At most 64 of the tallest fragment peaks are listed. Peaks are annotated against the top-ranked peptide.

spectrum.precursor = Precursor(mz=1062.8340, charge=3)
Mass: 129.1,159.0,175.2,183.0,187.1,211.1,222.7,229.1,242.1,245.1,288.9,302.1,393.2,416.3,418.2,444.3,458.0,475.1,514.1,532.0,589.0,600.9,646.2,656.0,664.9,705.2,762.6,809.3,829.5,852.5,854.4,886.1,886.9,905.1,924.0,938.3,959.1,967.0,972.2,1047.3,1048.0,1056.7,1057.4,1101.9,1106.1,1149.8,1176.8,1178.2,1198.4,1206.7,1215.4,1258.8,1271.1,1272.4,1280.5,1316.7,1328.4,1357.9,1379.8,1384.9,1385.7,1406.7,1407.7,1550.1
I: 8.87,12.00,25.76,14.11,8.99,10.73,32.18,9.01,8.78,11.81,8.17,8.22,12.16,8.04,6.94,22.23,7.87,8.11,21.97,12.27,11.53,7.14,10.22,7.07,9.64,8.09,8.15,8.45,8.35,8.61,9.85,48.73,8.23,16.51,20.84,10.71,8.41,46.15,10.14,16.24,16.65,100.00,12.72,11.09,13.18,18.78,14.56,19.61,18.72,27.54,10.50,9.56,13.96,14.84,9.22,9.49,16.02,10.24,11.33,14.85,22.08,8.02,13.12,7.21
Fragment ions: 175.2 y1; 444.3 y3; 222.7 y3²⁺; 393.2 y6²⁺; 458.0 y7²⁺; 664.9 y10²⁺; 829.5 y13²⁺; 886.1 y14²⁺; 1056.7 y17²⁺; 1106.1 y18²⁺; 1149.8 y19²⁺; 1178.2 y20²⁺; 1206.7 y21²⁺; 1271.1 y22²⁺; 1328.4 y24²⁺; 905.1 y25³⁺; 924.0 y26³⁺; 967.0 y27³⁺; 288.9 b2; 418.2 b3; 475.1 b4; 532.0 b5; 589.0 b6; 646.2 b7; 809.3 b17²⁺; 656.0 y10-H2O²⁺; 514.1 b5-H2O
Ranked matches:
* (ac)-MDEGGGGEGGSVPEDLSLEEREELLDIRR	very strong, 99%
PTMs: acetylation on the N-terminus; Molecular formula: C130H212N38O53S; Monoisotopic mass: 3185.4783 Da; Explained intensity: 57%; Cleavages seen: 19 of 28; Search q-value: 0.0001

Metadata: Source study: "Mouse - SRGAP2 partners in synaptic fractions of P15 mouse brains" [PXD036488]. The sample under study is from Mus musculus. Experimental condition: strain: Swiss; material: brain synaptic membrane fraction; time: postnatal day 15; extract: co-immunoprecipitation, on-bead tryptic digest. Digestion of the proteins employed trypsin. Instrument: Orbitrap Fusion (fragmentation by HCD). Fragment tolerance: 0.5 m/z.